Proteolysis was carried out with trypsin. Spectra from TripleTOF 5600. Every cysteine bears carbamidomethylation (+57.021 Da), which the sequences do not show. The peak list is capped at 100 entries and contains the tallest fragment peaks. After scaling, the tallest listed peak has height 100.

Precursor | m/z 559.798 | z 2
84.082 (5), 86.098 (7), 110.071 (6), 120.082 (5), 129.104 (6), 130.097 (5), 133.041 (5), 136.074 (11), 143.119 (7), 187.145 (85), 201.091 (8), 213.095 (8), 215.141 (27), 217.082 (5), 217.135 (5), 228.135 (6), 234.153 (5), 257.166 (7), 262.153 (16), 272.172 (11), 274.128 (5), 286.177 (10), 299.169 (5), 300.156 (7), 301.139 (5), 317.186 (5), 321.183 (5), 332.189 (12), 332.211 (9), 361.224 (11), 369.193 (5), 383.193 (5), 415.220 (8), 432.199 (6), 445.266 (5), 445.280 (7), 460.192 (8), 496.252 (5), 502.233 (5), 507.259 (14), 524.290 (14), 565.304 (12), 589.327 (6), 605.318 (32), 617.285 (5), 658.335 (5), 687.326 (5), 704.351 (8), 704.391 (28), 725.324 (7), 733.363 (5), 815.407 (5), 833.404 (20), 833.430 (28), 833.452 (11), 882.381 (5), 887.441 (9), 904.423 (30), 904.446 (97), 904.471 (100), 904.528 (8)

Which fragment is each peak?
84.082 = imm K-NH3; 86.098 = imm L/I; 129.104 = y1-H2O; 187.145 = a2; 215.141 = b2; 286.177 = b3; 300.156 = internal AEV; 332.189 = y3; 415.220 = b4; 445.280 = y4; 502.233 = internal EVCL; 605.318 = y5; 815.407 = y7-H2O; 833.430 = y7; 887.441 = y8-NH3; 904.446 = y8

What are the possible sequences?
TLAEVCLGQK
Confidence: firm, 99%
Alternatives: none in contention

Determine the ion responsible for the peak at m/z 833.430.
m/z 833.430 is y7: the last 7 residues (EVCLGQK), charge 1+.

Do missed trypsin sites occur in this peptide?
None were missed.

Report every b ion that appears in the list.
b2, b3 and b4.